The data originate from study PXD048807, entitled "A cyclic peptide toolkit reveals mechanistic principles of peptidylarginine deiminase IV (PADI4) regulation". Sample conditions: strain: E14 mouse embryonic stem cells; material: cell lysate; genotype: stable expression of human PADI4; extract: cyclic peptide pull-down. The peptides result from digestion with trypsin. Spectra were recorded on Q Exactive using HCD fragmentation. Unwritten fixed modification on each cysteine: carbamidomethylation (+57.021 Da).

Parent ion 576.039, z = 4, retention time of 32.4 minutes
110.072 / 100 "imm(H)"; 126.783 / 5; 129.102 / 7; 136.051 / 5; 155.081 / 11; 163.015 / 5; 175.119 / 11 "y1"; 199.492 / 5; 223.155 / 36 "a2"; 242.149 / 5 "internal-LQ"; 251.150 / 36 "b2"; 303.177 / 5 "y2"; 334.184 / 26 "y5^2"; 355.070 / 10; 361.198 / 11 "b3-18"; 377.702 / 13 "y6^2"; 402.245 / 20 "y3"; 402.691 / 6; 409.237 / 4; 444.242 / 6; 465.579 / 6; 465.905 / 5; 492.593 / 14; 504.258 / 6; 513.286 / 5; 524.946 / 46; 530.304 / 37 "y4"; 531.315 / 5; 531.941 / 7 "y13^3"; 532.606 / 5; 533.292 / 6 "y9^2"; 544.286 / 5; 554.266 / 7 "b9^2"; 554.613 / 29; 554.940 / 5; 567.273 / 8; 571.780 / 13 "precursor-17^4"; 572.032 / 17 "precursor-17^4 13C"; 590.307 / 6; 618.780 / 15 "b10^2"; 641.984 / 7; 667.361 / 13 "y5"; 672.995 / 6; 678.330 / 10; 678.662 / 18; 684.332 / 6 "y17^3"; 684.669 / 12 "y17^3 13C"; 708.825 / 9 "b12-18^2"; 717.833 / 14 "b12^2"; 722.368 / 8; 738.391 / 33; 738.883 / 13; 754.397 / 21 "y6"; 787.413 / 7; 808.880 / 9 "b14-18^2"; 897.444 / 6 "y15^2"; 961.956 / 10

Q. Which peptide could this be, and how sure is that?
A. HLQEAEDRQEPTLSHQVQR [confident]

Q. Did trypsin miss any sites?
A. 1 skipped, after R8.

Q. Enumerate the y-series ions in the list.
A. y1, y2, y3, y4, y5, y6, y9, y13, y15 and y17.

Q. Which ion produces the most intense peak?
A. The signal at m/z 110.072 is annotated imm(H): the immonium ion of histidine.